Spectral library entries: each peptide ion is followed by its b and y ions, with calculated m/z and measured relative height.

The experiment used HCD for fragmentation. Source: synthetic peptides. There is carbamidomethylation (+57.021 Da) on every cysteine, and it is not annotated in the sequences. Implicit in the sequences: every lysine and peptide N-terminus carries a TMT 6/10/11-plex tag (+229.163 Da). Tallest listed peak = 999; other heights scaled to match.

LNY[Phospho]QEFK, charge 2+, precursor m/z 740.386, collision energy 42
343.254 979 b1
376.276 999 y1
457.297 819 b2
523.344 789 y2
652.387 360 y3
780.445 180 y4
828.385 250 b4
957.428 230 b5
1023.475 60 y5
1104.496 90 b6
1137.518 80 y6

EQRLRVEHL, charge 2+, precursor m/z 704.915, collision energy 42
269.161 792 y2
359.213 471 b1
398.203 94 y3
456.782 339 b5 2+
487.271 189 b2
497.272 75 y4
506.317 132 b6 2+
525.812 471 y8 2+
570.838 999 b7 2+
639.367 358 b8 2+
643.372 151 b3
653.373 113 y5
756.457 132 b4
766.457 207 y6
1050.617 132 y8

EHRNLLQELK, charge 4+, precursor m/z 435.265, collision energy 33
245.184 20 y2 2+
256.143 20 b4 3+
293.838 60 b5 3+
326.690 20 b3 2+
331.533 10 b6 3+
359.213 30 b1
374.219 40 b7 3+
376.276 999 y1
383.712 180 b4 2+
440.254 430 b5 2+
489.360 320 y2
496.796 559 b6 2+
560.825 430 b7 2+
618.402 120 y3
625.346 400 b8 2+
746.461 10 y4

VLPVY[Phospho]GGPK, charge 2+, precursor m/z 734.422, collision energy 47
329.239 999 b1
376.276 100 y1
442.323 370 b2
473.328 240 y2
530.350 130 y3
539.375 30 b3
587.371 190 y4
638.444 40 b4
830.401 60 y5
929.469 20 y6
1026.522 30 y7

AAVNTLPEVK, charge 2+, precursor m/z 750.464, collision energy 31
301.207 290 b1
372.244 380 b2
376.276 360 y1
471.313 350 b3
475.344 240 y2
585.356 200 b4
604.387 30 y3
686.403 320 b5
701.440 999 y4
799.488 460 b6
814.524 130 y5
915.571 80 y6
1025.583 60 b8
1029.614 110 y7
1124.651 40 b9
1128.683 50 y8
1199.720 40 y9

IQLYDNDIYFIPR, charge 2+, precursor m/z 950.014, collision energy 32
272.172 571 y2
343.254 856 b1
471.313 714 b2
584.397 428 b3
695.388 143 y5
747.460 285 b4
808.472 999 y6
862.487 571 b5
1037.542 714 y8
1091.557 999 b7
1152.568 285 y9
1204.641 285 b8
1315.632 285 y10
1367.704 285 b9
1428.716 285 y11
1514.773 285 b10
1556.774 428 y12
1627.857 143 b11